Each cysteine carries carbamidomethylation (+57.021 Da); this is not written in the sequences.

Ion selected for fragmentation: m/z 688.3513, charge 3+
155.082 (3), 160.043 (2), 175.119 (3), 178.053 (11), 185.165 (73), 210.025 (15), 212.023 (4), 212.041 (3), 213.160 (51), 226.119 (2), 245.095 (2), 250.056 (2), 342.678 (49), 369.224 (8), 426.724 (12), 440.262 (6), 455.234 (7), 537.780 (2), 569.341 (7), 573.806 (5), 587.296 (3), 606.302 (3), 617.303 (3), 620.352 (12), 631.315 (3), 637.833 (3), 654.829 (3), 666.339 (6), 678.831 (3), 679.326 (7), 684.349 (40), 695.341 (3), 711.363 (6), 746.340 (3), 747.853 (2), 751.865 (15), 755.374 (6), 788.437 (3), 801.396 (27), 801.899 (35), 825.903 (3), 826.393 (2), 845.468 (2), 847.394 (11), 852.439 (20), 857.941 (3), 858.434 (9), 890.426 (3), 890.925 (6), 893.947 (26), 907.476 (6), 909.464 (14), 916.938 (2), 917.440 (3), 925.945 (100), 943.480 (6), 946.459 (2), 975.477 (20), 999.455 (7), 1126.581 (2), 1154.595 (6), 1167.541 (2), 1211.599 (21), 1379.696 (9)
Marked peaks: 155.082 internal-PG, 175.119 y1, 185.165 a2, 213.160 b2, 226.119 internal-GPA, 245.095 internal-PM[+15.9949], 342.678 y6 2+, 369.224 y3, 426.724 y8 2+, 440.262 y4, 455.234 y9 2+, 569.341 b5, 587.296 y5, 606.302 b12 2+, 620.352 y6-CH4SO, 654.829 b13 2+, 684.349 y6, 747.853 y15 2+, 788.437 y8-CH4SO, 825.903 y16 2+, 845.468 y9-CH4SO, 852.439 y8, 890.426 y17 2+, 890.925 y17 2+ isotope, 893.947 y18-CH4SO 2+, 909.464 y9, 916.938 y18-H2O 2+, 917.440 y18-H2O 2+ isotope, 925.945 y18 2+, 943.480 y19-CH4SO 2+, 975.477 y19 2+, 1211.599 b12, 1379.696 b14
Best candidate: IVAERPGTNS[+27.9949]TGPAPM[+15.9949]APPR, 45% or IVAERPGTNST[+27.9949]GPAPM[+15.9949]APPR, 40%
Positional isomers that this scan does not fully resolve.
Source protein: Transcription intermediary factor 1-beta (TRIM28, Q13263) | Species: Homo sapiens

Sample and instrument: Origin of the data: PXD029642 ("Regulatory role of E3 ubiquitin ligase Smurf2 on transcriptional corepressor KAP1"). The sample was obtained from Homo sapiens. The protease here was trypsin. Instrument used: Q Exactive. Fragmentation used: HCD.